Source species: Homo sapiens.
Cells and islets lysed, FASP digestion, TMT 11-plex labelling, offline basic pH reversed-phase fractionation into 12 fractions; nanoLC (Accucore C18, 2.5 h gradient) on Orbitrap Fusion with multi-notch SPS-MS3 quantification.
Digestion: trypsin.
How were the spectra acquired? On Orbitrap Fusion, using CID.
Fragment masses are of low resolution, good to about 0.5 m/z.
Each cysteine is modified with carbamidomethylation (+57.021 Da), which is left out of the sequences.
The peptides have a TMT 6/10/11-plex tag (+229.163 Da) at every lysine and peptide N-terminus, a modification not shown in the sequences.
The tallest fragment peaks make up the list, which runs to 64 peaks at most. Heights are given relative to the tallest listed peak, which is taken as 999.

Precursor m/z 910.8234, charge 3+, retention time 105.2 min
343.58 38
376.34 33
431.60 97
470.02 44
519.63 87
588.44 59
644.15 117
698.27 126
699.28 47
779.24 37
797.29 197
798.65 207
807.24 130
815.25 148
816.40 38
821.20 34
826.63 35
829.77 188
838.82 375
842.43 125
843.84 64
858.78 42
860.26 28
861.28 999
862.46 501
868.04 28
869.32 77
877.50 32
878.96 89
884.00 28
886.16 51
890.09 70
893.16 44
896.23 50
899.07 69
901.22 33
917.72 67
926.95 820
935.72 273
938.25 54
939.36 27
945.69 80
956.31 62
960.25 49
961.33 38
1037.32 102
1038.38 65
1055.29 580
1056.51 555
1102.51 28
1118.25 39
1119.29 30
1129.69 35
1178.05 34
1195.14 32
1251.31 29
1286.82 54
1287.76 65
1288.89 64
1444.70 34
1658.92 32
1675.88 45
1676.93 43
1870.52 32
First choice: TVGTPIASVPGSTNTGTVPGSEKD
Confidence: 90%
Also possible: none in contention
Elemental formula: C111[13C]8H198N28[15N]2O42
Monoisotopic mass: 2729.4489 Da
Share of listed intensity explained: 60%
Protein match: 26S proteasome non-ATPase regulatory subunit 1 (PSMD1, Q99460)
Species: Homo sapiens
Observed mass: 2729.448 Da
Order taken from the database: T1-A7, P10-T15, G16-T17, P19-D24
Matched peaks:
* 861.28 = y6
* 926.95 = b18-H2O²⁺ or b18-NH3²⁺
* 1055.29 = b9
* 862.46 = y6+i
* 838.82 = y15²⁺
* 935.72 = b18²⁺
* 829.77 = y15-NH3²⁺ or y15-H2O²⁺
* 807.24 = b15²⁺
* 1037.32 = b9-H2O
* 431.60 = y6²⁺
* 878.96 = y16-H2O²⁺
* 869.32 = b7
* 1038.38 = b9-H2O+i
* 956.31 = b8
* 960.25 = y7
* 1675.88 = y15
* 1676.93 = y15+i
* 1118.25 = y9
* 961.33 = y7+i
* 1119.29 = y9+i